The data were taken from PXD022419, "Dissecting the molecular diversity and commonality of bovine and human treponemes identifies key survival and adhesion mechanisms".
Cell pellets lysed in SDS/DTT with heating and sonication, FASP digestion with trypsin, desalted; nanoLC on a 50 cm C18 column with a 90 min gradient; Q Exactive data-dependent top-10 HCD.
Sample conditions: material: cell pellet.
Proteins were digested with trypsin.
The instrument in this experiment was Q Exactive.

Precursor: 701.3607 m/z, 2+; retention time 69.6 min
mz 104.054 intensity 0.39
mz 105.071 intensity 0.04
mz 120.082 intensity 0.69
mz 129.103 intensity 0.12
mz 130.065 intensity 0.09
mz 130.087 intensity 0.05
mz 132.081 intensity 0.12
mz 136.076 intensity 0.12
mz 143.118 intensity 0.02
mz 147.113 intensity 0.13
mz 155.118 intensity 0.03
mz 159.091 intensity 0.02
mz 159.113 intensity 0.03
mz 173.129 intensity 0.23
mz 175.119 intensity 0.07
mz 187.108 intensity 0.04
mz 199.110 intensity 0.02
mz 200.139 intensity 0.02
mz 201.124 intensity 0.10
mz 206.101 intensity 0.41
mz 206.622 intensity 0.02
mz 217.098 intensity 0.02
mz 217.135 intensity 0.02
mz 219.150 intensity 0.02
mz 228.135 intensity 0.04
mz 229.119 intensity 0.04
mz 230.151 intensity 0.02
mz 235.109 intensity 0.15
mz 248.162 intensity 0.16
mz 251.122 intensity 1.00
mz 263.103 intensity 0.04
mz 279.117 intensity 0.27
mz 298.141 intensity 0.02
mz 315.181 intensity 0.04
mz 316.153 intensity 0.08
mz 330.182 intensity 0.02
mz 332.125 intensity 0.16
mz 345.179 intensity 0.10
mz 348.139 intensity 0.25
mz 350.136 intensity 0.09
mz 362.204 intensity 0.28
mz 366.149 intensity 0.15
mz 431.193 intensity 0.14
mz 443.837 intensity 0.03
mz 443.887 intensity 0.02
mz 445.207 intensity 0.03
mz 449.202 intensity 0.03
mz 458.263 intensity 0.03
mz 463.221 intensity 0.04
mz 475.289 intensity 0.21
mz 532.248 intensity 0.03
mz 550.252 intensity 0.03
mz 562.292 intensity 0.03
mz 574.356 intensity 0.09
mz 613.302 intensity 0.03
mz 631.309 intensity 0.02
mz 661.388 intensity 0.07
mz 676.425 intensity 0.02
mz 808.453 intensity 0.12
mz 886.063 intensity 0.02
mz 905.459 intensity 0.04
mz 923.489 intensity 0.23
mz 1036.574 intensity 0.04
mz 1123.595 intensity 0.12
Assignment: MFSIDFSVLNTK (almost certain)
Formula: C64H100N14O19S; Precursor mass error: +4.2 ppm; Matched intensity: 79%; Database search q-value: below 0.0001; From protein: DUF4878 domain-containing protein (HMPREF9195_01816, A0AA87TED2); Residues: 79-90; Measured neutral mass: 1400.707 Da; Order not shown by the fragments: M1-F2
Labelled peaks:
- a2+, 251.122
- immonium F, 120.082
- immonium M, 104.054
- y3+, 362.204
- b2+, 279.117
- b3-H2O+, 348.139
- y8+, 923.489
- internal SI-CO, 173.129
- y4+, 475.289
- y2+, 248.162
- internal DFS-H2O, 332.125
- internal FS, 235.109
- b3+, 366.149
- y1+, 147.113
- y1-H2O+, 129.103
- y10+, 1123.595
- y7+, 808.453
- y3-NH3+, 345.179
- internal SI, 201.124
- y5+, 574.356
- internal DFS, 350.136
- internal SID, 316.153
- y6+, 661.388
- y1-NH3+, 130.087
- y9+, 1036.574
- internal LN, 228.135
- internal FSID, 463.221
- internal SV, 187.108
- internal DF, 263.103
- internal ID, 229.119
- y4-NH3+, 458.263
- internal DFSV, 449.202
- internal SV-CO, 159.113
- internal FS-H2O, 217.098
- internal SID-H2O, 298.141
- internal LN-CO, 200.139
- y2-H2O+, 230.151